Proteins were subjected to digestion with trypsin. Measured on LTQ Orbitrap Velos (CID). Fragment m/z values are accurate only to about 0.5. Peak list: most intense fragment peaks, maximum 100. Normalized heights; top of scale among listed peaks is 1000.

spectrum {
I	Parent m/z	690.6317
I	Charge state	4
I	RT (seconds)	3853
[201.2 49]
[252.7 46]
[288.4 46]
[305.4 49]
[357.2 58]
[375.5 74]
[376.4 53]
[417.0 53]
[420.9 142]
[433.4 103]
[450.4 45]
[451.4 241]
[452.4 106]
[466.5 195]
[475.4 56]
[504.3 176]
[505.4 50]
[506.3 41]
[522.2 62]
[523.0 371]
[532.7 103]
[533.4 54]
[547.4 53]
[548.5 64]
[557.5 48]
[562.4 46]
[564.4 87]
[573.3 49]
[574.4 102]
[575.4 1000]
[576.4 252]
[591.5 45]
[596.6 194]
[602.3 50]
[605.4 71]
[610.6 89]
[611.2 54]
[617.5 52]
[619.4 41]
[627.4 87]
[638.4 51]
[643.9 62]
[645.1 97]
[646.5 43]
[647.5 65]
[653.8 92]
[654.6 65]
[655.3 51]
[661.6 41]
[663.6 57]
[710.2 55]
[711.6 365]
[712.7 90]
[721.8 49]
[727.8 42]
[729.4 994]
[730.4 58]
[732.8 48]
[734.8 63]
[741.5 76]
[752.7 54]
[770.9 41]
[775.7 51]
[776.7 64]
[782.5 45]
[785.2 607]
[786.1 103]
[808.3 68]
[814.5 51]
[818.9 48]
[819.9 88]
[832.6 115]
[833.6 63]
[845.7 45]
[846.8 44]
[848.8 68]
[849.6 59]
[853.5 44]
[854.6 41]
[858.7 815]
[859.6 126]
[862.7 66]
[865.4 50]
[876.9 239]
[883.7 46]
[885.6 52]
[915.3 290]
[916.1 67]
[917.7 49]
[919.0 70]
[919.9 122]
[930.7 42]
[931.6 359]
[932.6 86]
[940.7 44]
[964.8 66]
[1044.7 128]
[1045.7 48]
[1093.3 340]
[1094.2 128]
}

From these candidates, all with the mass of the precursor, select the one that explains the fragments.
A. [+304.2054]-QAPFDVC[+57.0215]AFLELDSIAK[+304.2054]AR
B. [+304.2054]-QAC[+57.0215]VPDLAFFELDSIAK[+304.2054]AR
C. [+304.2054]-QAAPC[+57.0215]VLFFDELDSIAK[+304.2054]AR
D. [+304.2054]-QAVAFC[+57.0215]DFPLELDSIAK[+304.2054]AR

Option C: [+304.2054]-QAAPC[+57.0215]VLFFDELDSIAK[+304.2054]AR. Matched b and y ions stand at 13 for A, 12 for B, 23 for C and 14 for D.

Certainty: 99%
Assignments: b1 433.4, b6²⁺ or y6-H2O²⁺ 466.5, b2 504.3, b2 isotope 505.4, b7²⁺ 523.0, a3 547.4, b3 575.4, b3 isotope 576.4, b8²⁺ 596.6, y13³⁺ 610.6, y9-H2O²⁺ 645.1, y9²⁺ 653.8, y10²⁺ 711.6, y16³⁺ 729.4, y11²⁺ 785.2, b5-H2O 814.5, b5 832.6, b5 isotope 833.6, y12²⁺ 858.7, y5 862.7, y13²⁺ 915.3, b6 931.6, b6 isotope 932.6, b7 or y15²⁺ 1044.7, y16²⁺ 1093.3